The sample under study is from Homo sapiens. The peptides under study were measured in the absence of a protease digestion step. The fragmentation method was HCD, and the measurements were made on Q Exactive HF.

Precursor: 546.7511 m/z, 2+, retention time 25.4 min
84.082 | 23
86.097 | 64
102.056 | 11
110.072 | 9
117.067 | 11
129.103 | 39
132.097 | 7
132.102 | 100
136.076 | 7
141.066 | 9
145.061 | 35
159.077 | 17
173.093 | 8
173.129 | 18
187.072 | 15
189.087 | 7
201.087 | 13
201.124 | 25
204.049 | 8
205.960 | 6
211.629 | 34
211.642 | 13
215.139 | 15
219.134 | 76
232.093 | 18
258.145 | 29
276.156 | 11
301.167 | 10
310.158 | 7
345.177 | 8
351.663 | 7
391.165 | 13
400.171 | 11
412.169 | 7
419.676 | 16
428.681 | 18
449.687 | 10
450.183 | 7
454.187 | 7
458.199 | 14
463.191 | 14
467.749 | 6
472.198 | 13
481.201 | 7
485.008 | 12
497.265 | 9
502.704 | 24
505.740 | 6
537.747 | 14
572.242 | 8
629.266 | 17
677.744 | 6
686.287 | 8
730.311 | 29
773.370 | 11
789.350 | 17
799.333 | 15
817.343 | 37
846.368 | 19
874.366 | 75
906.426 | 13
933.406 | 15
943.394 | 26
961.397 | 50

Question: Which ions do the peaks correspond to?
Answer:
  132.102 y1 +L
  219.134 y2 +S
  276.156 y3 +G
  906.426 y10
  187.072 b2 +GE
  458.199 b4 +DR
  572.242 b6 +GG
  629.266 b7 +G
  730.311 b8 +T
  817.343 b9 +S
  874.366 b10 +G
  961.397 b11 +S
  481.201 b11++
  201.124 y2-H2O
  258.145 y3-H2O
  345.177 y4-H2O
  799.333 b9-H2O
  400.171 b9-H2O++
  428.681 b10-H2O++
  943.394 b11-H2O
  472.198 b11-H2O++
  159.077 a2
  789.350 a9
  846.368 a10
  933.406 a11
  537.747 precursor-H2O++
  117.067 internal-SG-CO
  145.061 internal-SG
  189.087 internal-TS
  232.093 internal-SGS
  86.097 L/I immonium
  102.056 E immonium

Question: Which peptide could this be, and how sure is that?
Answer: GEDRGGGTSGSL, very high, 99%

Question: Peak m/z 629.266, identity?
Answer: The signal at m/z 629.266 is annotated b7: the first 7 residues (GEDRGGG), charge 1+.

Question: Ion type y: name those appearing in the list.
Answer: y1, y2, y3 and y10.

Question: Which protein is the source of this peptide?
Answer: Nipped-B-like protein (NIPBL, Q6KC79), residues 2674 to 2685.